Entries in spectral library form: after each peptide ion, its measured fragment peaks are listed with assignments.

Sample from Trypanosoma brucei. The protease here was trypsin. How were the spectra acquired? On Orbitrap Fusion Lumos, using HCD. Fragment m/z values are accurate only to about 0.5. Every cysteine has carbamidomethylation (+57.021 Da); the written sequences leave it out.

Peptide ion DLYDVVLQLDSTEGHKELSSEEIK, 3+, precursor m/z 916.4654
(201.2 100) (a2)
(1022.3 78) (y18++)
(229.2 62) (b2)
(1071.9 59) (y19++)
(507.3 58) (b4)
(901.8 38) (y16++)
(845.1 33) (y15++)
(279.1 33)
(965.8 32) (y17++)
(957.7 30)
(606.4 30) (b5)
(956.8 28)
(787.6 28) (y14++)
(1072.8 27)
(1023.2 27)
(1062.7 26) (y9)
(392.2 24) (b3)
(378.2 24)
(242.1 23)
(892.7 21) (y16-H2O++)
(1179.0 21) (y21++)
(1256.8 21) (y11)
(314.3 21)
(934.6 19) (y8)
(260.2 19) (y2)
(692.4 17) (y6)
(1121.4 17) (y20++)
(215.1 17)
(578.4 17) (a5)
(1573.8 16) (y14)
(341.2 16)
(836.2 15)
(805.5 15) (y7)
(884.4 14)
(508.2 14) (b4 iso1)
(1688.9 14) (y15)
(1689.9 14) (y15 iso1)
(1257.7 13) (y11 iso1)
(607.3 13) (b5 iso1)
(1063.6 13) (y9 iso1)
(1260.6 13) (y22++)
(705.4 12) (b6)
(902.7 12)
(1179.8 11)
(1013.2 11) (y18-H2O++)
(1802.0 11) (y16)
(213.2 11)
(202.2 11)
(357.2 11)
(1385.8 11) (y12)
(966.8 10)
(1803.0 10) (y16 iso1)
(427.4 10)
(605.4 10) (y5)
(371.3 10) (y3-H2O)
(561.3 10)
(230.1 10)
(948.8 10)
(1574.9 10) (y14 iso1)
(788.6 9)
(998.7 9)
(283.2 9)
(885.5 9)
(1199.7 9) (y10)
Certainty: very high

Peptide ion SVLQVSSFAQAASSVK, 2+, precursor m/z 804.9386
(1082.6 100) (y11)
(242.2 81)
(1083.6 64) (y11 iso1)
(187.2 62) (b2)
(1181.7 55) (y12)
(159.1 47) (a2)
(1182.7 42) (y12 iso1)
(300.3 32) (b3)
(995.6 30) (y10)
(761.5 29) (y8)
(428.3 27) (b4)
(420.3 26) (y4)
(562.4 25) (y6)
(491.4 22) (y5)
(908.6 20) (y9)
(996.6 18) (y10 iso1)
(1084.6 18)
(646.6 16) (y13-H2O++)
(317.3 16)
(762.5 16) (y8 iso1)
(341.3 16)
(690.5 15) (y7)
(200.2 15)
(228.3 15) (y2-H2O)
(243.2 13)
(1309.8 13) (y13)
(1183.7 12)
(410.3 11) (b4-H2O)
(1310.7 11) (y13 iso1)
(369.3 10)
(673.4 10) (a7 or y7-NH3)
(147.3 10) (y1)
(1292.8 10) (y13-NH3)
(527.4 10) (b5)
(691.5 9)
(492.3 9) (y5 iso1)
(333.3 9) (y3)
(225.2 9)
(183.2 9)
(659.3 9)
(909.6 9) (y9 iso1)
(563.3 8) (y6 iso1)
(651.3 8)
(663.4 8)
(393.3 8)
(289.2 8)
(1293.7 8) (y13-NH3 iso1)
(429.3 8) (b4 iso1)
(411.3 7)
(421.3 7) (y4 iso1)
(315.3 7) (y3-H2O)
(687.4 7)
(342.3 7)
(255.2 7)
(296.3 7)
(1064.6 7) (y11-H2O)
(652.3 7)
(297.3 7)
(529.3 7)
(298.2 6)
(669.3 6)
(624.4 6)
(705.3 6)
(787.4 6)
Certainty: very high

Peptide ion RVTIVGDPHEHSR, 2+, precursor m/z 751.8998
(762.5 100) (y6)
(741.5 98) (b7)
(742.5 42) (b7 iso1)
(763.5 27) (y6 iso1)
(734.4 26)
(210.1 25)
(744.0 18)
(743.4 16)
(733.4 16)
(724.4 14) (b7-NH3)
(687.5 13)
(175.1 12) (y1)
(399.3 10) (y3)
(1069.4 8)
(745.4 8) (y6-NH3)
(158.0 8) (y1-NH3)
(178.1 8)
(669.5 7)
(722.2 7)
(716.4 6)
(157.1 5) (y1-H2O)
(688.4 5)
(735.4 5)
(725.4 5) (b7-NH3 iso1)
(606.3 5)
(730.2 5)
(1070.4 5)
(623.4 5)
(644.5 5)
(713.4 5)
(211.1 5)
(262.1 4) (y2)
(621.4 4)
(1346.8 4) (y12)
(605.3 4)
(1104.7 4) (b10)
(129.1 4) (a1)
(382.2 4)
(723.4 4)
(691.4 4)
(588.2 4)
(674.1 4) (y12++)
(679.3 4)
(652.3 4)
(269.1 4)
(660.4 4)
(702.4 3)
(690.3 3)
(552.6 3) (b5-NH3)
(371.3 3)
(665.3 3) (y5)
(459.2 3)
(541.4 3) (a5)
(697.8 3)
(746.4 3) (y6-NH3 iso1)
(664.5 3)
(670.4 3)
(501.3 3)
(594.5 3)
(649.2 3)
(570.3 3)
(212.1 3)
(692.4 3)
(720.3 3)
Certainty: very high